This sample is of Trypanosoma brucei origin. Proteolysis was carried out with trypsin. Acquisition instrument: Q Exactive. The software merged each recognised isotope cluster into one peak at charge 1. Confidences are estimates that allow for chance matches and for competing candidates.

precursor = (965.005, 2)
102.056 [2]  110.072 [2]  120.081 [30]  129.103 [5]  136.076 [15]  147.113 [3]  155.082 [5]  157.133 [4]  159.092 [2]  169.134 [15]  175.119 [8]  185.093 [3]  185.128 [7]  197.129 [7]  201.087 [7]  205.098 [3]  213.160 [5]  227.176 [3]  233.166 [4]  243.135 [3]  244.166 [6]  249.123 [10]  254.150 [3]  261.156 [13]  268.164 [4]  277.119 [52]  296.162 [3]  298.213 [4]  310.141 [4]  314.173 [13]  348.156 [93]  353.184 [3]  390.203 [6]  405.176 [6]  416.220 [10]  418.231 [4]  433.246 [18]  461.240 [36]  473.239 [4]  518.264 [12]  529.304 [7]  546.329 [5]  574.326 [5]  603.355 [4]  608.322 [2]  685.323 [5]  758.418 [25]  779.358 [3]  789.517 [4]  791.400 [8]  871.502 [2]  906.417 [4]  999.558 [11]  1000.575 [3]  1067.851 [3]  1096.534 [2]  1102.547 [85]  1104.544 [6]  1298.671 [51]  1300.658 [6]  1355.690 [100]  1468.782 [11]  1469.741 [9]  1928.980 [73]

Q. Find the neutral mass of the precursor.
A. Neutral mass = 2 × (m/z − 1.00728) = 1927.995 Da.

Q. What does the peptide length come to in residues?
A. Residue count: 18.

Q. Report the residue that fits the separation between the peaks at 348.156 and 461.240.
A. For a gap of 113.084, the match is leucine or isoleucine (L/I), with residue mass 113.084.

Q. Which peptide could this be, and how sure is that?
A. FEALLGPVPVDMLESSPK
Chance of being right: 99%
Also possible: none found

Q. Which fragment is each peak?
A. y1 (147.113) | y2 (244.166) | y4 (418.231) | y7 (791.400) | y8 (906.417) | y10 (1102.547) | y12 (1298.671) | y13 (1355.690) | y14 (1468.782) | b2 (277.119) | b3 (348.156) | b4 (461.240) | b5 (574.326) | y1-H2O (129.103) | y3-NH3 (314.173) | a2 (249.123) | a4 (433.246) | a5 (546.329) | internal-GP (155.082) | internal-AL-CO (157.133) | internal-PV-CO (169.134) | internal-SP (185.093) | internal-AL (185.128) | internal-PV (197.129) | internal-EA (201.087) | internal-LL (227.176) | internal-LE (243.135) | internal-GPV (254.150) | internal-LGP (268.164) | internal-ALL (298.213) | internal-PVDMLE (685.323) | imm E (102.056) | imm F (120.081)

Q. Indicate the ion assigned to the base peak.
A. The signal at m/z 1355.690 is annotated y13: the last 13 residues (GPVPVDMLESSPK), charge 1+.

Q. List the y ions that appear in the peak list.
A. y1, y2, y4, y7, y8, y10, y12, y13 and y14.

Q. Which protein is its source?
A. Serine/threonine-protein kinase, putative (Tb05.30H13.950, Q57V98), residues 580 to 597.

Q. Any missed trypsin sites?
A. Zero.